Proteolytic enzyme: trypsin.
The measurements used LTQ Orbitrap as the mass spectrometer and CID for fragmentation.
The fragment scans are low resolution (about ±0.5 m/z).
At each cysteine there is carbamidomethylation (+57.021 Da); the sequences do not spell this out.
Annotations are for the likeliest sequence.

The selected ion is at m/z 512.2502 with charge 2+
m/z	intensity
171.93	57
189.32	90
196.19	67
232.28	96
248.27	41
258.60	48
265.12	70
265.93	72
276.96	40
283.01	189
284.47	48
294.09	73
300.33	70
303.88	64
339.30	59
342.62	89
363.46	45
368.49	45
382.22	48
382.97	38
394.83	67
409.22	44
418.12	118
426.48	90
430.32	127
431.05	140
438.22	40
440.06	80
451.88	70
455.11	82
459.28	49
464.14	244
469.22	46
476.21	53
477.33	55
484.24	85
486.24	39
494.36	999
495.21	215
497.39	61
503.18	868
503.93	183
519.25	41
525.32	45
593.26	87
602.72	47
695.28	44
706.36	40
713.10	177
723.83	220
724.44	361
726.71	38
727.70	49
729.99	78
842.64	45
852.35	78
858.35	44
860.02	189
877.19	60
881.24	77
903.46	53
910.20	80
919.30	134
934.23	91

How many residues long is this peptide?
Residues: 9.

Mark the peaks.
294.09 is y2 | 464.14 is y4 | 593.26 is y5 | 724.44 is y6 | 852.35 is y7 | 455.11 is y8^2 | 171.93 is b2 | 431.05 is b4 | 877.19 is b8 | 706.36 is y6-18 | 283.01 is b3-17 | 713.10 is b7-17 | 503.18 is prec-18^2

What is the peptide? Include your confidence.
* NGQMEGIFK (prob. 99%)